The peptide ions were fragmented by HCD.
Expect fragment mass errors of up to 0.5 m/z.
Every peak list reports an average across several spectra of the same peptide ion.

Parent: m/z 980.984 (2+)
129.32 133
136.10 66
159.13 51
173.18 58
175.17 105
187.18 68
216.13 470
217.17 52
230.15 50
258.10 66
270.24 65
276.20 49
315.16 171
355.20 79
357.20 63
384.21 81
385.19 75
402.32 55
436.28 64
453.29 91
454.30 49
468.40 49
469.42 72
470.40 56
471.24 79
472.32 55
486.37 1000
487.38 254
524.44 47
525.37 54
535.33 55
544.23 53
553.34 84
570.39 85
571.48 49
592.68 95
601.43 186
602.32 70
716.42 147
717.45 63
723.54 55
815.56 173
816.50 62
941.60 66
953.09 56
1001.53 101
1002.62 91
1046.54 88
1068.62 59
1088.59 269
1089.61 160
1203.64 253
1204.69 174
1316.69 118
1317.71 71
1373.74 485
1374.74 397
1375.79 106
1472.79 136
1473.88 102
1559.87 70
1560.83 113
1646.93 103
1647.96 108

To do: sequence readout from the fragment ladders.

At charge 2+, a precursor m/z of 980.984 gives a neutral mass of 1959.953 Da.

For the y series, read from the C-terminus and start from water plus a proton (19.018):
y1 175.17: +156.15 = R
y2 276.20: +101.03 = T
y4 486.37: +210.17 = possibly L/I + P (order not shown)
y5 601.43: +115.06 = D
y6 716.42: +114.99 = D
y7 815.56: +99.14 = V
y8 1001.53: +185.97 = W
y9 1088.59: +87.06 = S
y10 1203.64: +115.05 = D
y11 1316.69: +113.05 = L/I
y12 1373.74: +57.05 = G
y13 1472.79: +99.05 = V
y14 1559.87: +87.08 = S
y15 1646.93: +87.06 = S
Subtracting the last y ion from MH+: 314.03 = possibly K/Q + W (order not shown)

b series (read from the N-terminus; start 1.007, a proton):
b2 216.13: +215.12 = possibly K/Q + S, or N + T (order not shown)
b3 315.16: +99.03 = V
b4 402.32: +87.16 = S

Sequence with mass gaps: <215.12>VSSVGLDSWVDD<210.17>TR. Each L may be isoleucine.

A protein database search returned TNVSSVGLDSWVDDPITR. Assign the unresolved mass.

215.12 = TN (calculated 215.091)
210.17 = PI (calculated 210.137)
Calculated mass 1959.954 Da; observed 1959.953 Da.

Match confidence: 0.99
Interpreted peaks:
imm(W)	159.13
y_1	175.17
b_2	216.13
y_2	276.20
b_3	315.16
b_4-H2O	384.21
b_4	402.32
y_4-H2O	468.40
y_4-NH3	469.42
b_5-H2O	471.24
y_4	486.37
y_4 isotope	487.38
b_6-H2O	570.39
y_5	601.43
y_6	716.42
y_6 isotope	717.45
y_7	815.56
y_7 isotope	816.50
y_8	1001.53
y_9	1088.59
y_9 isotope	1089.61
y_10	1203.64
y_10 isotope	1204.69
y_11	1316.69
y_11 isotope	1317.71
y_12	1373.74
y_12 isotope	1374.74
y_13	1472.79
y_13 isotope	1473.88
y_14	1559.87
y_15	1646.93
y_15 isotope	1647.96